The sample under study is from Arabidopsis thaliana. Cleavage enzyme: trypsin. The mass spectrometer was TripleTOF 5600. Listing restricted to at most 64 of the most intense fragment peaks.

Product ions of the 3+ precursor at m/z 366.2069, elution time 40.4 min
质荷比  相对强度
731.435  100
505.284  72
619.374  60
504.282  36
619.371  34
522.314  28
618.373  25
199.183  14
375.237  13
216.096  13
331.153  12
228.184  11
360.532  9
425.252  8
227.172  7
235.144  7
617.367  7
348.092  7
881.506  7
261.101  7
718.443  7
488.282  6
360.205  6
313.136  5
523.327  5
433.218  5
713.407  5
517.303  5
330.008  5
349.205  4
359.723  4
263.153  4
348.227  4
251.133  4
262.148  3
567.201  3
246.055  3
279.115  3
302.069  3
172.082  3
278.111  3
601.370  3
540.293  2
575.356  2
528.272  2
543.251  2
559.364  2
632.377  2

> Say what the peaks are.
522.314 y4 | 619.371 y5 +P | 718.443 y6 +V | 359.723 y6^2 | 881.506 y7 +Y | 216.096 b2 +TN | 505.284 y4-17 | 360.532 precursor-17^3

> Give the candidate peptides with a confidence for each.
TNYVPPHLR
Reliability: fairly confident, 95%

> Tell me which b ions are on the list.
b2.